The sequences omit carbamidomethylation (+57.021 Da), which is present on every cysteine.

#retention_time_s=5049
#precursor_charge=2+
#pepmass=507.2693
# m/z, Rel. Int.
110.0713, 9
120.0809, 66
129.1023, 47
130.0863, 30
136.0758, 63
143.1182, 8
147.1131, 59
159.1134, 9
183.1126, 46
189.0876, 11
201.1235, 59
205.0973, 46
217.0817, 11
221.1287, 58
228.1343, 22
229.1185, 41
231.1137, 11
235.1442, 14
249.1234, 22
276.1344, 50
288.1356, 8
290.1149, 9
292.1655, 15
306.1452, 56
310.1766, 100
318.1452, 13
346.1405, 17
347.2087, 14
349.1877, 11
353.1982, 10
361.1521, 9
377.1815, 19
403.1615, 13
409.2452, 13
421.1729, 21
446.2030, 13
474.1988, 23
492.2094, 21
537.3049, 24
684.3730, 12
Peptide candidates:
- LDTFGAVYK | high, 99%
Intensity explained: 78%
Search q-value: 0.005
Source protein: 40S ribosomal protein S7 (MGAL_10B002301, A0A8B6BRR2)
Residues: 175-183
Measured neutral mass: 1012.524 Da
Order taken from the database: L1-D2, G5-A6
Interpreted peaks: [(147.11, "y1"), (310.18, "y2"), (409.25, "y3"), (537.30, "y5"), (684.37, "y6"), (229.12, "b2"), (129.10, "y1-H2O"), (130.09, "y1-NH3"), (292.17, "y2-H2O"), (201.12, "a2"), (189.09, "DT-CO internal"), (205.10, "FG internal"), (217.08, "DT internal"), (221.13, "TF-CO internal"), (228.13, "GAV internal"), (231.11, "TF-H2O internal"), (249.12, "TF internal"), (276.13, "FGA internal"), (288.14, "TFG-H2O internal"), (306.15, "TFG internal"), (377.18, "TFGA internal"), (421.17, "DTFG internal"), (120.08, "F immonium"), (136.08, "Y immonium")]

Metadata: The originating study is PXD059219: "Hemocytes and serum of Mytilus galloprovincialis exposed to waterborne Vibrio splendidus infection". Taxonomy: Mytilus galloprovincialis. Recorded for this sample: run type: fraction series; material: hemocytes; tmt mix: 5 control and 5 Vibrio splendidus infected pools; fraction: high pH fraction 2. Digestion was done with trypsin. Note that the instrument was LTQ Orbitrap Elite.